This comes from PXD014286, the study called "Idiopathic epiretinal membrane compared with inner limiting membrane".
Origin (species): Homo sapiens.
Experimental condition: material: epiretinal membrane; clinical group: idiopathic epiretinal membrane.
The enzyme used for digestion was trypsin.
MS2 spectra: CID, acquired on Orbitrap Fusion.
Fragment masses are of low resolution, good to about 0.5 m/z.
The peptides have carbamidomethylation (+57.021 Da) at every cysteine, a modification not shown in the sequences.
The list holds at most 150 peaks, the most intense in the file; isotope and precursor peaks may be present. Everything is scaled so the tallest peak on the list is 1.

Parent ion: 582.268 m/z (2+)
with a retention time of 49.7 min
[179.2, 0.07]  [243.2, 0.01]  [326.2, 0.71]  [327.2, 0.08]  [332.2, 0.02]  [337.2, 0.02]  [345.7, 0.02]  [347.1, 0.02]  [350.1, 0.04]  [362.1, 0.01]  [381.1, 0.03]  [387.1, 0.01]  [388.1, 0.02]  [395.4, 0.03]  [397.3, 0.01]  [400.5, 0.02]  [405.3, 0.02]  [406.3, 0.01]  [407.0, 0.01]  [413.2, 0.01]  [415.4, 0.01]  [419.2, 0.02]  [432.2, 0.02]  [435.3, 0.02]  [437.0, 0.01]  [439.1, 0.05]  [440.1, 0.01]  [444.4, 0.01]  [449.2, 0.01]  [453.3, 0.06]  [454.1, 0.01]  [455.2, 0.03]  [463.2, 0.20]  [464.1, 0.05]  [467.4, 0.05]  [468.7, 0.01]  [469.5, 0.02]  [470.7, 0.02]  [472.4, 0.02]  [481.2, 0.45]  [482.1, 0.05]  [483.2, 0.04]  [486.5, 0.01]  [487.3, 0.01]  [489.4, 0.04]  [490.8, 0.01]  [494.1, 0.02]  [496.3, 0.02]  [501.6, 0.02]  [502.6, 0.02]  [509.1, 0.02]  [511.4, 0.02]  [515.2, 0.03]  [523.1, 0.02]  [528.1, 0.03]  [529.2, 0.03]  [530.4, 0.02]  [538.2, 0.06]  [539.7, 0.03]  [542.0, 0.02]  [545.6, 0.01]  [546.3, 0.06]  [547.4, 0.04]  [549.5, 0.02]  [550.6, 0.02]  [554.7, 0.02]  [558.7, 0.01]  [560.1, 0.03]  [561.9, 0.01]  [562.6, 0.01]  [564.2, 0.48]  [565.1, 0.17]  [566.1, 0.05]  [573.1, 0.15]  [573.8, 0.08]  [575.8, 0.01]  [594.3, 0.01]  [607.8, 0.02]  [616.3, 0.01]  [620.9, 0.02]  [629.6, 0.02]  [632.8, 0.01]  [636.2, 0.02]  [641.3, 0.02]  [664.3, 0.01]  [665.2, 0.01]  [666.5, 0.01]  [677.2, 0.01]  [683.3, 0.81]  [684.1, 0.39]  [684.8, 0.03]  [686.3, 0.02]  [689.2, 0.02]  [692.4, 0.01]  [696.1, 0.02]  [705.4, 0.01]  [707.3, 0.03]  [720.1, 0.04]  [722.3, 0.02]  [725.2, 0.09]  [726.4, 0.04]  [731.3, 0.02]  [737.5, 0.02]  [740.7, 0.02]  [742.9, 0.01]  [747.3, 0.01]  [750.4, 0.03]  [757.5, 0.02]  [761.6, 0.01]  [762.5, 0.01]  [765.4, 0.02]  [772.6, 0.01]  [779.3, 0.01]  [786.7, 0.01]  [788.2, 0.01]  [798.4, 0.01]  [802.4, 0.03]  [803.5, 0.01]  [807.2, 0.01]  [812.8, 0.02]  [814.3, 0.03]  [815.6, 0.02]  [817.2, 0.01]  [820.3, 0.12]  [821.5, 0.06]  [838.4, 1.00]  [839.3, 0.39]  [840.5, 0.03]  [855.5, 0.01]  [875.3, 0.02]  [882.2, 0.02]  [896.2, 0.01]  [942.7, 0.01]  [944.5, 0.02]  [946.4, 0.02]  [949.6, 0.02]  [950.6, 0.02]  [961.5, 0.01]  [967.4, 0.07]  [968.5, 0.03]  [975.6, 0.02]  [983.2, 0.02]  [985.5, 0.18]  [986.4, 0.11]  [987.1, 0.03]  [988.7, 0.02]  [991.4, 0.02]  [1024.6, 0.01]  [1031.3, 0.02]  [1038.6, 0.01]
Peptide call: FTTMPFLFC [0.99]
Modified residues: only the fixed ones | Theoretical neutral mass: 1162.5191 Da | Cleavages seen: 5 of 8 | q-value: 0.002 | Observed mass: 1162.521 Da | Termini: one end was not made by the enzyme | Order not fixed by the main ion series: F1-T3, P5-F6
Fragment assignments: 179.2 (y(1)+), 326.2 (y(2)+), 350.1 (b(3)+), 439.1 (y(3)+), 440.1 (y(3)+ M+1), 463.2 (b(4)-H2O+), 464.1 (b(4)-H2O+ M+1), 481.2 (b(4)+), 482.1 (b(4)+ M+1), 560.1 (b(5)-H2O+), 573.1 (prec-H2O++), 683.3 (y(5)+), 684.1 (y(5)+ M+1), 707.3 (b(6)-H2O+), 725.2 (b(6)+), 814.3 (y(6)+), 820.3 (b(7)-H2O+), 821.5 (b(7)-H2O+ M+1), 838.4 (b(7)+), 839.3 (b(7)+ M+1), 967.4 (b(8)-H2O+), 968.5 (b(8)-H2O+ M+1), 985.5 (b(8)+), 986.4 (b(8)+ M+1)